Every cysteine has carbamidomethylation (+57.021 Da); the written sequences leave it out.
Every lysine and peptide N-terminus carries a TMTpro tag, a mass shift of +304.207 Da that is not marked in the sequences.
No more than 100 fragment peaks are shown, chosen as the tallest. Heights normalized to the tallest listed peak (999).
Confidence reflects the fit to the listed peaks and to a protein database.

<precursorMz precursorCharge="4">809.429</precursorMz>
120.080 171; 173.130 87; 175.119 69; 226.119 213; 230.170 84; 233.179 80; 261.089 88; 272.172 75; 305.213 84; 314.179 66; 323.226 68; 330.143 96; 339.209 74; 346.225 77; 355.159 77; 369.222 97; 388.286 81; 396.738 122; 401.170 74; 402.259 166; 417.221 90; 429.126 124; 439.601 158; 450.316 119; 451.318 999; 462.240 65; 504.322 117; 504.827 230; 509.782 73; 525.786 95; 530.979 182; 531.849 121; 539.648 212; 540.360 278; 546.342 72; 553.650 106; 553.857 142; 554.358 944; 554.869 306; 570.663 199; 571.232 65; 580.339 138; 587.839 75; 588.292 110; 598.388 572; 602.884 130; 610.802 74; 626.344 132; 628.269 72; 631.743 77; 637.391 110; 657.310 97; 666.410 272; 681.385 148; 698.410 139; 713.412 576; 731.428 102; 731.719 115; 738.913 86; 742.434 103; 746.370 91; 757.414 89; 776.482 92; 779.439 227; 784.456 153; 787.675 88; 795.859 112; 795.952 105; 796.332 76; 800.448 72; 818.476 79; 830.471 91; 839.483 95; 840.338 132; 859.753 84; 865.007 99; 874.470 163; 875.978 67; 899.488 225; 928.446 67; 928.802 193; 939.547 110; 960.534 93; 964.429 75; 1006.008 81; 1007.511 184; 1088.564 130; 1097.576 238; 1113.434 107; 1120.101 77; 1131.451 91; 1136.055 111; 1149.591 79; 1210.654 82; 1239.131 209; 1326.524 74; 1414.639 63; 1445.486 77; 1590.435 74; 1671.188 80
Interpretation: KRN(deam)VPQEESLEDSDVDADFK [0.55] or KR(cit)NVPQEESLEDSDVDADFK [0.45]
Fragment ions (first sequence): {"y1": 451.318, "y2": 598.388, "y3": 713.412, "y4": 784.456, "y5": 899.488, "b3^2": 504.827, "b4^2": 554.358, "b5^2": 602.884, "b5^3": 402.259, "b7^2": 731.428, "b8^2": 795.952, "b8^3": 530.979, "b9^2": 839.483, "b11^2": 960.534, "b19^3": 928.802, "b9-H2O^2": 830.471, "PQE internal": 355.159, "PQEES internal": 571.232, "imm F": 120.080, "intact tag": 305.213}

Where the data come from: Sample species: Homo sapiens. Experimental condition: run type: fraction series; material: spinal cord tissue; extract: high-pH reversed-phase peptide fraction; fraction: 56. Enzyme used for proteolysis: trypsin. Spectra from Orbitrap Astral, fragmentation method HCD.